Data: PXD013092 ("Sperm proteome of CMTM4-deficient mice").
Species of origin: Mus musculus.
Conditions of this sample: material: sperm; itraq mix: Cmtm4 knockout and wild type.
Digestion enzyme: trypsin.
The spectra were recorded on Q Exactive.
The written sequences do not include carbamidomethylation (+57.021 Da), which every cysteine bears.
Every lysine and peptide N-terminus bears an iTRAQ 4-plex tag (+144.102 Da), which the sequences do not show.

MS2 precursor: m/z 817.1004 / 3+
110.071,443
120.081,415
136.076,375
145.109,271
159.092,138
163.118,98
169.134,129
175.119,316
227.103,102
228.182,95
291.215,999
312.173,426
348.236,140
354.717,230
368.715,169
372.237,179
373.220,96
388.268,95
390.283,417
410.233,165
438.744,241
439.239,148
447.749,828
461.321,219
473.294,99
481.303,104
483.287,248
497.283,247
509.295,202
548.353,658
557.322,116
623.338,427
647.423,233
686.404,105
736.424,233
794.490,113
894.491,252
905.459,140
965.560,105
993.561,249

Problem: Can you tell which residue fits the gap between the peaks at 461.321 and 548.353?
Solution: The interval measures 87.032 and matches serine (S), residue mass 87.032.

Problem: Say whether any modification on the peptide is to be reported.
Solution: Negative.

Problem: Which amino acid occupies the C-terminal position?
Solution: Lysine, written K.

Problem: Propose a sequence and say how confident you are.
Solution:
1. NLHNITGVLMTDSDFVSAVK, probability 0.99

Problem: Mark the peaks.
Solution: immonium H (110.071), immonium F (120.081), tag ion (145.109), y1 (291.215), b4^2+ (312.173), b5^2+ (368.715), b2 (372.237), y2 (390.283), b6-H2O^2+ (410.233), b7-H2O^2+ (438.744), b7-NH3^2+ (439.239), b7^2+ (447.749), y3 (461.321), a3 (481.303), b8^2+ (497.283), b3 (509.295), y4 (548.353), b4 (623.338), y5 (647.423), b5 (736.424), y6 (794.490), b7 (894.491), a8 (965.560), b8 (993.561)

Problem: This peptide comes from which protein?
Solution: A-kinase anchor protein 4 (Akap4, Q60662), residues 388 to 407 (shared; other genes: 1).

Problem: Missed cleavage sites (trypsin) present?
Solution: There are none.

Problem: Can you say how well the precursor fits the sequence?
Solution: From the calculated m/z, 817.1048, an error of -5.4 ppm follows.